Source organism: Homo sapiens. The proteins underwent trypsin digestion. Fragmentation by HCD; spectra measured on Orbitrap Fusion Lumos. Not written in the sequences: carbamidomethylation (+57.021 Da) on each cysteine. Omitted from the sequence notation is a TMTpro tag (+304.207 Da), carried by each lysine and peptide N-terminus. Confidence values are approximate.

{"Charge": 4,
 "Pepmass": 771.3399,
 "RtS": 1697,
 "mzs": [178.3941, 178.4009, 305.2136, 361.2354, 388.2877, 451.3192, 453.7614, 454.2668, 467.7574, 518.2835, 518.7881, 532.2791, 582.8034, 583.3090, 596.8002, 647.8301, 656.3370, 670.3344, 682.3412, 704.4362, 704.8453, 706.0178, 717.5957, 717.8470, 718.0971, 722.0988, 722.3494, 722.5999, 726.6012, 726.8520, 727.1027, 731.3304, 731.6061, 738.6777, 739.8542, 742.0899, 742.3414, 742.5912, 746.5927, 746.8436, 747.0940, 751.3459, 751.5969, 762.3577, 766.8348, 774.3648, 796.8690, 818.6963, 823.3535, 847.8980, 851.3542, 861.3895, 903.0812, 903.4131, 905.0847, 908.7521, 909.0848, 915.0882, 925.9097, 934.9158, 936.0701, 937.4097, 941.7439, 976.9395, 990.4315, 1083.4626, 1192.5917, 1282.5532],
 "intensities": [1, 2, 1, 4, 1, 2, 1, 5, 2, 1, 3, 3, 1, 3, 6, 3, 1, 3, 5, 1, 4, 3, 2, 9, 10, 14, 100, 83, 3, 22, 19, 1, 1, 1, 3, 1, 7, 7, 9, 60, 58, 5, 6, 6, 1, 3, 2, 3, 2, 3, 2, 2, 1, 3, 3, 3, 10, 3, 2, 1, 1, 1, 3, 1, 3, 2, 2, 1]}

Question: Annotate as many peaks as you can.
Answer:
451.32	y(1)+
361.24	y(4)++
454.27	y(6)++
518.79	y(7)++
583.31	y(8)++
647.83	y(9)++
731.33	y(10)++
467.76	b(5)++
532.28	b(6)++
1192.59	b(7)+
596.80	b(7)++
670.33	b(8)++
704.44	y(4)-NH3+
682.34	y(10)-H3PO4++
739.85	y(11)-H3PO4++
823.35	y(12)-H3PO4++
704.85	b(9)-H3PO4++
762.36	b(10)-H3PO4++
746.84	precursor-H3PO4++++
766.83	precursor-H2O++++
305.21	tag ion
747.09	precursor-H3PO4++++ M+1

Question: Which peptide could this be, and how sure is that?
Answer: RIACEEEFS(ph)DS(ph)EEEGEGGRK
Certainty: 99%
Other possibilities: n/a

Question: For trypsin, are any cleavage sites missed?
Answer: Missed after R1 and R19; count 2.

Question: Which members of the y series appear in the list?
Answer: y1, y4, y6, y7, y8, y9 and y10.

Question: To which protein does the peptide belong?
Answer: Histone deacetylase 1 (HDAC1, Q13547), residues 413 to 432.